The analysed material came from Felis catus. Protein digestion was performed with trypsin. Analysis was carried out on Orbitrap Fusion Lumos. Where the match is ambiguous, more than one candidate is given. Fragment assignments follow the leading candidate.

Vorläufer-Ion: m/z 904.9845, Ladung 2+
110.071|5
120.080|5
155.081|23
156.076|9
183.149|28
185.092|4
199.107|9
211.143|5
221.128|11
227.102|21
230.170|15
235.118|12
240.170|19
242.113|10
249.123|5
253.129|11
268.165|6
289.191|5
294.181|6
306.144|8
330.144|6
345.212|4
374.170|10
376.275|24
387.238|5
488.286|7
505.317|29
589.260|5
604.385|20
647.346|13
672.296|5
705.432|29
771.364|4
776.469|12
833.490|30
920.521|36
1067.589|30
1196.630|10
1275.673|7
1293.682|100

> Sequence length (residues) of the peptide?
It contains 15 residues.

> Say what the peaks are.
376.275: y1+ +K(tmt); 505.317: y2+ +E; 604.385: y3+ +V; 705.432: y4+ +T; 776.469: y5+ +A; 833.490: y6+ +G; 920.521: y7+ +S; 1067.589: y8+ +F; 1196.630: y9+ +E; 1293.682: y10+ +P; 647.346: y10++; 249.123: b2+ +TF; 306.144: b3+ +G; 488.286: y2-NH3+; 1275.673: y10-H2O+; 221.128: a2+; 155.081: internal-GP; 183.149: internal-PI-CO; 199.107: internal-PE-CO; 211.143: internal-PI; 227.102: internal-PE; 268.165: internal-GPI; 374.170: internal-PEF; 589.260: internal-PEFSGA; 120.080: F immonium; 230.170: intact tag

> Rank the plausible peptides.
TFGPIPEFSGATVEK(tmt) (99%)

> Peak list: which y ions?
y1, y2, y3, y4, y5, y6, y7, y8, y9 and y10.

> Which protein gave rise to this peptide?
L-gulonate 3-dehydrogenase (CRYL1, A0ABI7YSW0), residues 265 to 279.

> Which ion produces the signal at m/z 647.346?
Peak at m/z 647.346, assigned y10++: the last 10 residues (PEFSGATVEK), charge 2+.

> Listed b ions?
b2 and b3.